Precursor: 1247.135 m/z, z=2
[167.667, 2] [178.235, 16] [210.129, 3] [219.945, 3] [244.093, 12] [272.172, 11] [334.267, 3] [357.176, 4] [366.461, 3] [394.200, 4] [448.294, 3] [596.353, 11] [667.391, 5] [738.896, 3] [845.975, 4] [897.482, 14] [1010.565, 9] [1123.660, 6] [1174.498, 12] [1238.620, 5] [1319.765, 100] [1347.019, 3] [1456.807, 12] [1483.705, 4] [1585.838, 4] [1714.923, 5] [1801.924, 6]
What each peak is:
- 272.17: y2
- 596.35: y5
- 667.39: y6
- 897.48: y8
- 1010.57: y9
- 1123.66: y10
- 1319.77: y12
- 1456.81: y13
- 1714.92: y15
- 1801.92: y16
- 244.09: b2
- 357.18: b3
- 1174.50: b10
- 1483.71: b13
- 1238.62: precursor-NH3++
Candidate: DQLSTFSEEHPVLLTEAPLNPR
Reliability: 99%
Modifications: none
Formula: C110H173N29O37
Calculated mass: 2492.2547 Da
Bonds covered: 12 of 21
Measured neutral mass: 2492.255 Da

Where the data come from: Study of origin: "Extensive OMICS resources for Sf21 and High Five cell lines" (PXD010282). Organisms in this study: Spodoptera frugiperda and Trichoplusia ni. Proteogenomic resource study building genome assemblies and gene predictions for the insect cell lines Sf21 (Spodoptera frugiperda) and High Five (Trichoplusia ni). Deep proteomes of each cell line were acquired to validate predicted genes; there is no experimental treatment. The sample: strain: High Five; material: cells; extract: tryptic peptides, high pH reversed-phase prefractionated; method: MaxQuant Andromeda peak list, HCD FTMS. Enzyme used for proteolysis: trypsin. Fragments with a clear isotope pattern were recalculated as singly charged ions.